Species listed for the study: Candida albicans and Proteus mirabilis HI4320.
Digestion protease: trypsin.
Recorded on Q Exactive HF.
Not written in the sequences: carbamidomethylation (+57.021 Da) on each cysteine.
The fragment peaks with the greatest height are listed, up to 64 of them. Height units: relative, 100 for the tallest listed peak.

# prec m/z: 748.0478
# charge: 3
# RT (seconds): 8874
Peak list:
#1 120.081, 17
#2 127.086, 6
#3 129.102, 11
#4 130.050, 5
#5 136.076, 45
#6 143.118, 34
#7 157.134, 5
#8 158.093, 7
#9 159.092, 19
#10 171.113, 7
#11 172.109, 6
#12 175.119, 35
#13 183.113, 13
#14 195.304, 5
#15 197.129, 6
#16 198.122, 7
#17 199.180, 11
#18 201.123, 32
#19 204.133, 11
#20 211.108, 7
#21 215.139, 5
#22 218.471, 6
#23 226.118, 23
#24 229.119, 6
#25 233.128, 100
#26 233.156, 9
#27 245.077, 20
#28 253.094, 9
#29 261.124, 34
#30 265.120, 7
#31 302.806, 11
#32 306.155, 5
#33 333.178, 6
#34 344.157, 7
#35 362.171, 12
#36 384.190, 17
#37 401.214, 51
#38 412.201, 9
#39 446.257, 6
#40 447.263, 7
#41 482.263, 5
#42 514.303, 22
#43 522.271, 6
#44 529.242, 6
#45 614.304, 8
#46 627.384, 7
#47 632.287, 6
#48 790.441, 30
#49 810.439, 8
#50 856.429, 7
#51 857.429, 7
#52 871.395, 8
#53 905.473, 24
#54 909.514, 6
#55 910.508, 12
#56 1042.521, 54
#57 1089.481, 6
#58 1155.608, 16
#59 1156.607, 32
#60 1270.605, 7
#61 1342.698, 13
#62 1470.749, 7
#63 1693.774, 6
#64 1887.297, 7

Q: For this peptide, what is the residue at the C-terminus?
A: Arginine, i.e. R.

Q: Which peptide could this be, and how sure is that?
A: GLPYTSGPQWLHDYILPER
Estimated probability: 99%

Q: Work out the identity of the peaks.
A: 175.119 is y1 +R; 401.214 is y3 +PE; 514.303 is y4 +L; 627.384 is y5 +I; 790.441 is y6 +Y; 905.473 is y7 +D; 1042.521 is y8 +H; 1155.608 is y9 +L; 171.113 is b2 +GL; 158.093 is y1-NH3; 384.190 is y3-NH3; 143.118 is a2; 362.171 is int PYT; 412.201 is int PQW; 529.242 is int LHDY; 136.076 is immonium Y; 159.092 is immonium W